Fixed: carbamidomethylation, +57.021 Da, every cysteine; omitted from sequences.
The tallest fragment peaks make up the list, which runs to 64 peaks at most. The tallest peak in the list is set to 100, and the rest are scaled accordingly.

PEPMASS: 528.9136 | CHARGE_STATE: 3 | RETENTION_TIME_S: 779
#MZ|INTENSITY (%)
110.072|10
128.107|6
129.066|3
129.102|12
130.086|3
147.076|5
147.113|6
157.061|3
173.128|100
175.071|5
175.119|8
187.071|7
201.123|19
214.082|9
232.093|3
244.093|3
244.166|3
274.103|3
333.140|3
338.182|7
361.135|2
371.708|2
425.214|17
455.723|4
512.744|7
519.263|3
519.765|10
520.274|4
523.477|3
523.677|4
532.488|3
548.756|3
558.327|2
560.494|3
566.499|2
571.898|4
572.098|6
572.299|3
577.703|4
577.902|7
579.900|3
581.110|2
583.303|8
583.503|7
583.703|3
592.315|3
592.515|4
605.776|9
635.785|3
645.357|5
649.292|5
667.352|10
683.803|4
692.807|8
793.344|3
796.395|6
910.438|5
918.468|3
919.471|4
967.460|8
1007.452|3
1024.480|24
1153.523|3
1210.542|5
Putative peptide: TVSSGEGGNEK(+114.04)SYR
Match probability: 99%
Competing matches: nothing close
Molecular formula: C63H101N21O27; Intensity explained: 65%; From protein: UspA (A0A0F7SSK8); Residues: 81-94; Precursor neutral mass: 1583.719 Da; Residues whose order the peaks leave open: T1-V2
Identified fragments: 147.076 [int SS-CO], 157.061 [int SS-H2O], 173.128 [a2], 175.071 [int SS], 175.119 [y1], 187.071 [int GE], 201.123 [b2], 214.082 [int SSG-H2O], 232.093 [int SSG], 244.093 [int NE], 274.103 [int SGE], 338.182 [y2], 361.135 [int SSGE], 425.214 [y3], 455.723 [y6++], 512.744 [y8++], 605.776 [y10++], 649.292 [y11++], 667.352 [y4], 683.803 [y12-H2O++], 692.807 [y12++], 796.395 [y5], 910.438 [y6], 967.460 [y7], 1007.452 [y8-NH3], 1024.480 [y8], 1153.523 [y9], 1210.542 [y10]

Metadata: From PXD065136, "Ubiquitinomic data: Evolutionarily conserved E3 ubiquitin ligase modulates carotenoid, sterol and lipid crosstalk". The sample originates from Phaffia rhodozyma. Sample details: strain: CBS 6938; genotype: wild type; material: cells; time: 12 h culture; extract: K-ε-GG ubiquitin remnant peptide enrichment. The proteins had been digested by trypsin. Spectra were acquired by HCD fragmentation; the instrument was Q Exactive HF-X.